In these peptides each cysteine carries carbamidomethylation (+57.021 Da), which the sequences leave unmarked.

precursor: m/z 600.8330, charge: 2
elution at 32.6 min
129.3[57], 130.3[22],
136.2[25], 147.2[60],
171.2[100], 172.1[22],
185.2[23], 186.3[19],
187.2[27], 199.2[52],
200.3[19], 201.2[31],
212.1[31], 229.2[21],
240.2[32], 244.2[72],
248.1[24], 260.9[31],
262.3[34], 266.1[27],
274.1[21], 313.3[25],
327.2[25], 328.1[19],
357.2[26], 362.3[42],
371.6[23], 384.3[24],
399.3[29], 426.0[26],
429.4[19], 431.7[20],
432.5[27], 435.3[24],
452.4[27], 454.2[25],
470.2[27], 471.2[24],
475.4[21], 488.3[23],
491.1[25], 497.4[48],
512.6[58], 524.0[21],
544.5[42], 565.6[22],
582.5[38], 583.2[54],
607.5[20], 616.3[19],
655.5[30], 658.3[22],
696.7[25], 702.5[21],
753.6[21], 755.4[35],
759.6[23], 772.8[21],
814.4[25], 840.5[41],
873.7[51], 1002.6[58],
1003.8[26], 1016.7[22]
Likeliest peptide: VVENGAQAALTK - confident, 99%
Cleavages seen: 7 of 11
From protein: Uncharacterized protein (DR_1447, Q9RUE0)
Species: Deinococcus radiodurans
Order not shown by the fragments: A6-A9
Identified fragments:
  147.2 y1 +K
  248.1 y2 +T
  702.5 y7
  759.6 y8 +G
  873.7 y9 +N
  1002.6 y10 +E
  199.2 b2 +VV
  840.5 b9
  171.2 a2

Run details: Proteins were cut into peptides with trypsin. The data were collected using HCD fragmentation. Low-resolution MS/MS; allow 0.5 m/z on fragment masses.